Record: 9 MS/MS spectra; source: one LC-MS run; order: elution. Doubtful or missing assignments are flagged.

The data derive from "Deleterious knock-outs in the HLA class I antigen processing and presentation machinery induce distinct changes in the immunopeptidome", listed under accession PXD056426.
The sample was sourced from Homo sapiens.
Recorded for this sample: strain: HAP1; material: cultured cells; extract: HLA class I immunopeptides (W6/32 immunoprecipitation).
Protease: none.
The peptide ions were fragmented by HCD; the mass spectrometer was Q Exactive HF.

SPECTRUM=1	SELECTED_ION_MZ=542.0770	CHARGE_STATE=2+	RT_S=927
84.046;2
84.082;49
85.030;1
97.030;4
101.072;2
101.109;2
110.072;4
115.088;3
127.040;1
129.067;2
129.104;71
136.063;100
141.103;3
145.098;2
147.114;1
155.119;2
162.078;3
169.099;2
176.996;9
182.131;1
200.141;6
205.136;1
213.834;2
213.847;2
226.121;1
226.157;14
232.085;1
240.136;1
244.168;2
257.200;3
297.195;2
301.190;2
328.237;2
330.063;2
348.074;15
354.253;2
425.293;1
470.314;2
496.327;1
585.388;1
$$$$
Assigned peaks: no assignments
Proposed peptide: no reliable match

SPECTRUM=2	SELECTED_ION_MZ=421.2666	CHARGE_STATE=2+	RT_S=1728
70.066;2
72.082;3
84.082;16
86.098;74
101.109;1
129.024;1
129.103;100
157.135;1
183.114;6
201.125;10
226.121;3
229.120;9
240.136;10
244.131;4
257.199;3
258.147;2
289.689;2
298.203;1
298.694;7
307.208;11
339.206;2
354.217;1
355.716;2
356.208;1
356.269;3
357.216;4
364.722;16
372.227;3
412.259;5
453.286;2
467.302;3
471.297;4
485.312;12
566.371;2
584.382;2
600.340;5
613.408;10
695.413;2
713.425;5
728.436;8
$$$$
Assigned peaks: 244.131 -> y2 +QP, 372.227 -> y3 +K, 485.312 -> y4 +L, 584.382 -> y5 +V, 713.425 -> y6 +E, 258.147 -> b2 +KE, 357.216 -> b3 +V, 226.121 -> y2-H2O, 354.217 -> y3-H2O, 467.302 -> y4-H2O, 695.413 -> y6-H2O, 240.136 -> b2-H2O, 339.206 -> b3-H2O, 101.109 -> a1, 412.259 -> precursor-H2O++, 70.066 -> immonium P, 72.082 -> immonium V, 84.082 -> immonium K-NH3, 86.098 -> immonium L/I
Proposed peptide: KEVLKQP
Confidence in the match: 0.90

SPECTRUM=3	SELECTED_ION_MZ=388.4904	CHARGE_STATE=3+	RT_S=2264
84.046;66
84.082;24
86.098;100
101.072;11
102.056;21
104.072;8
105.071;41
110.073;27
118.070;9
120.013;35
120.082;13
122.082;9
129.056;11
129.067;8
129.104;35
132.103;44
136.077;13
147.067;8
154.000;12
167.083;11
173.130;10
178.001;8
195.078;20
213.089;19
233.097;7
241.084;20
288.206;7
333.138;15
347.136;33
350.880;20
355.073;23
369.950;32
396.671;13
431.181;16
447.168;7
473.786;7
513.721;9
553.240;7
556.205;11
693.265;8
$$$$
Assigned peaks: no assignments
Proposed peptide: no confident match

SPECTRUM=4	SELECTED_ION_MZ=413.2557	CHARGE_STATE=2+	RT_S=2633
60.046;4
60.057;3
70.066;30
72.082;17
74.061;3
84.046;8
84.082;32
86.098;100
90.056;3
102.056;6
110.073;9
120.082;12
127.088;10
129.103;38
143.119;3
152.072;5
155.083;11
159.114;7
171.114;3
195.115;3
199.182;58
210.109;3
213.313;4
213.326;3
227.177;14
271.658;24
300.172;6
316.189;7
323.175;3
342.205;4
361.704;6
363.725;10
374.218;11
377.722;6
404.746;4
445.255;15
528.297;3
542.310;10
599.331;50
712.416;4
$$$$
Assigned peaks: 90.056 -> y1 +A, 374.218 -> y4 +GAR, 445.255 -> y5 +A, 542.310 -> y6 +P, 271.658 -> y6++, 599.331 -> y7 +G, 300.172 -> y7++, 712.416 -> y8 +L, 227.177 -> b2 +LL, 199.182 -> a2, 127.088 -> int(GP-CO), 143.119 -> int(LG-CO), 155.083 -> int(GP), 171.114 -> int(LG), 70.066 -> immonium P, 86.098 -> immonium L/I
Proposed peptide: LLGPAGARA
Confidence in the match: 0.98
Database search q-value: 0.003
From protein: Proprotein convertase subtilisin/kexin type 9 (PCSK9, Q8NBP7)

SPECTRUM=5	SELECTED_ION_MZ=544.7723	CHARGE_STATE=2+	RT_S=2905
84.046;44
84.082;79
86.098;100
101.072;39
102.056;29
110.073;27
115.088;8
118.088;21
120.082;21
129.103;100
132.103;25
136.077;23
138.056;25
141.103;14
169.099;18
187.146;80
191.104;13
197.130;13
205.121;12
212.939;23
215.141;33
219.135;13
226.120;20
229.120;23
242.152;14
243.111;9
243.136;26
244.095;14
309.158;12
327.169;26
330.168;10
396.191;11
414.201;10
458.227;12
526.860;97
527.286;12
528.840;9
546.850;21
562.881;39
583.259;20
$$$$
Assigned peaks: 132.103 -> y1 +L, 215.141 -> b2 +TL, 330.168 -> b3 +D, 458.227 -> b4 +Q, 242.152 -> y2-H2O, 243.136 -> y2-NH3, 197.130 -> b2-H2O, 187.146 -> a2, 84.046 -> immonium E-H2O, 86.098 -> immonium L/I, 101.072 -> immonium Q, 102.056 -> immonium E
Proposed peptide: TLDQENQQL
Confidence in the match: 0.85
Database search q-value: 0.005
From protein: Kinesin-like protein KIFC1 (KIFC1, Q9BW19)

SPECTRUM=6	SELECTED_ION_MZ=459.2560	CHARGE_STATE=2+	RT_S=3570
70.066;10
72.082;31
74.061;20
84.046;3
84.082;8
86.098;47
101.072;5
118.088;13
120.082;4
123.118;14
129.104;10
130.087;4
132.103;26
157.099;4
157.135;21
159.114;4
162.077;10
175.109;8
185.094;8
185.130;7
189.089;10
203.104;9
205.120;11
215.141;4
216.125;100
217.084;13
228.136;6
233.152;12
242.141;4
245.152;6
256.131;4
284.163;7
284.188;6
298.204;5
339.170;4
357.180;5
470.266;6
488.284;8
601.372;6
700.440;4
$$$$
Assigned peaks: 132.103 -> y1 +L, 233.152 -> y2 +T, 488.284 -> y5 +PAS, 215.141 -> b2 +TI, 470.266 -> y5-H2O, 284.163 -> b3-H2O, 74.061 -> a1, 256.131 -> int(PAS), 357.180 -> int(PAST), 70.066 -> immonium P, 86.098 -> immonium L/I
Proposed peptide: TISAGPASTL
Confidence in the match: 0.50
Other possibilities: TTNISAPTL, probability 0.35; SPALTGTGTI, probability 0.10

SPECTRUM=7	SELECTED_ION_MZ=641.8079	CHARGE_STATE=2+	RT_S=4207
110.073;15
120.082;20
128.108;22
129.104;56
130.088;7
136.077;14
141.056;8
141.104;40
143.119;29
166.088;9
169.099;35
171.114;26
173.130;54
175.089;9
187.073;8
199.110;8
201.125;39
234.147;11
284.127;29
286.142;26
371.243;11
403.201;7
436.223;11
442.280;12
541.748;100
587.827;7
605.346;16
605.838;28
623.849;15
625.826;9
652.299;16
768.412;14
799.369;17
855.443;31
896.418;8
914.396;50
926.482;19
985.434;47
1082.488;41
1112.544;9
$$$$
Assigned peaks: no assignments
Proposed peptide: none found

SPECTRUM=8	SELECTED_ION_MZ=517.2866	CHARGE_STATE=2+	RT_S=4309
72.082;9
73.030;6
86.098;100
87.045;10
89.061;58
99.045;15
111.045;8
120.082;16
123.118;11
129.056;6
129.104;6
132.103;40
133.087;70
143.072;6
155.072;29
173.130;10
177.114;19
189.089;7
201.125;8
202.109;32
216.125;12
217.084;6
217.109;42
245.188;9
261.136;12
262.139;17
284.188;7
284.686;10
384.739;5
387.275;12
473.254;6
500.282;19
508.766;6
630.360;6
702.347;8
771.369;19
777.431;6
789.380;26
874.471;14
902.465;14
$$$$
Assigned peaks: 132.103 -> y1 +L, 245.188 -> y2 +L, 217.084 -> b2 +TD, 702.347 -> b6, 789.380 -> b7 +S, 902.465 -> b8 +L, 771.369 -> b7-H2O, 189.089 -> a2, 874.471 -> a8, 508.766 -> precursor-NH3++, 86.098 -> immonium L/I
Proposed peptide: TDRSEISLL
Confidence in the match: 0.75
Other possibilities: SEERSLSLL, probability 0.10

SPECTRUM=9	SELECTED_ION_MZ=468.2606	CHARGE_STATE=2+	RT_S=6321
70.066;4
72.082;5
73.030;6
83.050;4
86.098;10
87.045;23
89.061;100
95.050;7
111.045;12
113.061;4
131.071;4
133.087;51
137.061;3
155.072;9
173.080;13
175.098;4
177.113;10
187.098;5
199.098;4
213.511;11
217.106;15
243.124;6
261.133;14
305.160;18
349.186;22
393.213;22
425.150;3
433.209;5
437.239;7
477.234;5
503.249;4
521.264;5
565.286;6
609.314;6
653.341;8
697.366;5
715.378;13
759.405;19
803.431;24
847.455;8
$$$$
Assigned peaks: no assignments
Proposed peptide: unassigned